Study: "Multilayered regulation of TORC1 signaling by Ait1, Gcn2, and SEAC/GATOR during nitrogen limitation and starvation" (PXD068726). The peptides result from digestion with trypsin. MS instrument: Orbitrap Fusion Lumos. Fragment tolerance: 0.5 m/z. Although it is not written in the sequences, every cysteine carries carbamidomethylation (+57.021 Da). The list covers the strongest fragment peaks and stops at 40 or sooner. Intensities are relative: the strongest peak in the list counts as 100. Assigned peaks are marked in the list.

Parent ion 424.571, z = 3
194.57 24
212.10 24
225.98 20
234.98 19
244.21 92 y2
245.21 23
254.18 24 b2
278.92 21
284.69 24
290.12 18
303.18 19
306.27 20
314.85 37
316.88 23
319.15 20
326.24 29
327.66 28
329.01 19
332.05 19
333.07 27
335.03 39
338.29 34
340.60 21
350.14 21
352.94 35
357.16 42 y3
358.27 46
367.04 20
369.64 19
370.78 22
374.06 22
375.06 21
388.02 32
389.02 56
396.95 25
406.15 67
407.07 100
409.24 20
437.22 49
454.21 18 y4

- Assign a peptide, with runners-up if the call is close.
  RPS[Phospho]NIGLPLPK (high, 95%)

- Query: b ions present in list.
  b2.

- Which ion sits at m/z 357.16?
  The signal at m/z 357.16 is annotated y3: the last 3 residues (LPK), charge 1+.